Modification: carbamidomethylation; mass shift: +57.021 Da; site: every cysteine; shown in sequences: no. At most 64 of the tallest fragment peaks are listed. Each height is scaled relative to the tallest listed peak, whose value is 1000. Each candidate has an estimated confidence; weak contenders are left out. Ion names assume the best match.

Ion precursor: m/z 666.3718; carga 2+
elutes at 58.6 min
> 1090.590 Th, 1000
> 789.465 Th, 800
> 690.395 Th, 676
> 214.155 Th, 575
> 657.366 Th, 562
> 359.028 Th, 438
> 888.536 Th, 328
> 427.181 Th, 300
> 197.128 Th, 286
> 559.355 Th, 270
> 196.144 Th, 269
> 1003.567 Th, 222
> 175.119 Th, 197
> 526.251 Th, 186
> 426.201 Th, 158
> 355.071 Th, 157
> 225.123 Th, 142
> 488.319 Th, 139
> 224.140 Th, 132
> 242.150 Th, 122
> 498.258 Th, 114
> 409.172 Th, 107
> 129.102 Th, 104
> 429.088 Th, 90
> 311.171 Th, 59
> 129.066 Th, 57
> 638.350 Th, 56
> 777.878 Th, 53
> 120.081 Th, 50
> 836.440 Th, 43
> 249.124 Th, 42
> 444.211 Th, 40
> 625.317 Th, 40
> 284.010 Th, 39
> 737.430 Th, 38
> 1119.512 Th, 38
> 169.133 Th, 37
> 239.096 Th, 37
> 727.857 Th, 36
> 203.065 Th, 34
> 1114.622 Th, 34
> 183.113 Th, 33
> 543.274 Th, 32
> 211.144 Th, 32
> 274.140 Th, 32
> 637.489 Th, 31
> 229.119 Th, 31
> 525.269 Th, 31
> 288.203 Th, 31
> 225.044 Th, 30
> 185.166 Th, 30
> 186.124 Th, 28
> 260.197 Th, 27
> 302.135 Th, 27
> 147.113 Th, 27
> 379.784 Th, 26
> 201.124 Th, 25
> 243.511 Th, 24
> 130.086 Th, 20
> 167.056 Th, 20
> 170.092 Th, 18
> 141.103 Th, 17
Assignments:
- y1, 175.12
- y2, 288.20
- y4, 488.32
- y5, 559.36
- y6, 690.40
- y7, 789.47
- y8, 888.54
- y9, 1003.57
- y10, 1090.59
- b2, 242.15
- b4, 444.21
- b5, 543.27
- b2-18, 224.14
- b2-17, 225.12
- b3-18, 311.17
- b4-18, 426.20
- b4-17, 427.18
- b5-18, 525.27
- b5-17, 526.25
- b6-17, 625.32
- a2, 214.16
- p-18^2+, 657.37
- int. IS-18, 183.11
- int. IS, 201.12
- int. SD, 203.07
- int. SDV, 302.14
Proposed peptide: QISDVVMASLLR
Probability correct: 99%
Elemental formula: C57H102N16O18S | Share of listed intensity explained: 71% | Bond coverage: 9 of 11 | Protein match: Importin subunit beta-1 (KPNB1, Q14974) | Protein positions: 602-613 | Species: Homo sapiens | Precursor neutral mass: 1330.729 Da | Residues the ladder does not order: Q1-I2, S9-L10

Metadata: The sample was taken from Homo sapiens. Fragmentation technique: HCD.